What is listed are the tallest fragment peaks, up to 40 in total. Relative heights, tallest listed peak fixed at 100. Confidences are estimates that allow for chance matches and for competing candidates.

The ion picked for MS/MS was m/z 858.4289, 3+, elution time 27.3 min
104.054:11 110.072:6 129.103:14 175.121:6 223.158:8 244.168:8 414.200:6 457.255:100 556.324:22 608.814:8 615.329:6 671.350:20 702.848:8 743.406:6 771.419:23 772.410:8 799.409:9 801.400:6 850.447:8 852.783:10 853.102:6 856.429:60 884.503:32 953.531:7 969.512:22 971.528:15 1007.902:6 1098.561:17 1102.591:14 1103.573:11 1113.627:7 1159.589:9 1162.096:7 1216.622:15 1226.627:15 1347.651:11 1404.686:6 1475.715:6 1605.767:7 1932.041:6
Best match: SASRVNGVISMGGMGAELGQDVPQGR (0.99)
Intensity explained: 78%; Bond coverage: 17 of 25; Source protein: Arginine biosynthesis bifunctional protein ArgJ (argJ, A0A8S0XAR5); Position in protein: 3-28; Organism: Acididesulfobacillus acetoxydans; Stretches of unproven order: S1-N6, G7-V8, P23-G25
Peak identities: y1 (175.121) | y4 (457.255) | y5 (556.324) | y6 (671.350) | y7 (799.409) | y8 (856.429) | y9 (969.512) | y10 (1098.561) | y12 (1226.627) | b6 (615.329) | b8 (771.419) | b9 (884.503) | b10 (971.528) | b11 (1102.591) | b12 (1159.589) | b13 (1216.622) | b13²⁺ (608.814) | b14 (1347.651) | b15 (1404.686) | b15²⁺ (702.848) | b16 (1475.715) | b10-H2O (953.531) | internal LGQD (414.200) | imm. M (104.054)

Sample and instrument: The origin of the sample is Acididesulfobacillus acetoxydans. Recorded for this sample: strain: DSM 29876; material: cells; medium: anoxic basal medium with glycerol and yeast extract; time: mid-exponential phase; treatment: sulfate as electron acceptor (20 mM sulfate). For digestion, trypsin was used. The mass spectrometer used was Orbitrap Exploris 480, with HCD as the fragmentation method.